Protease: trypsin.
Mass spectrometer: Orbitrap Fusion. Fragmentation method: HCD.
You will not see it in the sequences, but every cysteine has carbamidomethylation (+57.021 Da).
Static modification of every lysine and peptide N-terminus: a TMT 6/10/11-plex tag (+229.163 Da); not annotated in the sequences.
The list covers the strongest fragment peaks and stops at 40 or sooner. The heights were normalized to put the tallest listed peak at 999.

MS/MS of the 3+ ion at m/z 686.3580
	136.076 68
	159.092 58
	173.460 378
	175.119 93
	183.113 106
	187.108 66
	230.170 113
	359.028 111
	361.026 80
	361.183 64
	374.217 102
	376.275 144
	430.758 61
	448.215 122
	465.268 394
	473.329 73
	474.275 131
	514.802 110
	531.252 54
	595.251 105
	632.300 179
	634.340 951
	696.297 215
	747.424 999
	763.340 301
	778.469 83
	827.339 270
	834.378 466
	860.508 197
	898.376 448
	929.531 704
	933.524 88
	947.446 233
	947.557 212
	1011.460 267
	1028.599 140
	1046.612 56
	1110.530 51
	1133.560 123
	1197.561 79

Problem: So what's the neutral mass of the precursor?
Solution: Neutral mass = 3 × (m/z − 1.00728) = 2056.052 Da.

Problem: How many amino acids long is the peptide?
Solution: It contains 17 residues.

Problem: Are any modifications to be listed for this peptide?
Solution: Yes. Reportable: oxidation on M13.

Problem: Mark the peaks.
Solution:
175.119 → y1 +R
361.183 → y3 +GE
448.215 → y4 +S
595.251 → y5 +M(+15.99)
696.297 → y6 +T
827.339 → y7 +M
898.376 → y8 +A
1011.460 → y9 +L
1110.530 → y10 +V
1197.561 → y11 +S
634.340 → b4
747.424 → b5 +I
860.508 → b6 +I
1046.612 → b8 +SV
531.252 → y5-CH4SO
632.300 → y6-CH4SO
763.340 → y7-CH4SO
834.378 → y8-CH4SO
1133.560 → y11-CH4SO
929.531 → b7-H2O
1028.599 → b8-H2O
187.108 → int SV
230.170 → intact tag

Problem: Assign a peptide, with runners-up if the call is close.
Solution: FAADIISVLAMTM(+15.99)SGER
Certainty: confident

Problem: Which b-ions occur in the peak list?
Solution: b4, b5, b6 and b8.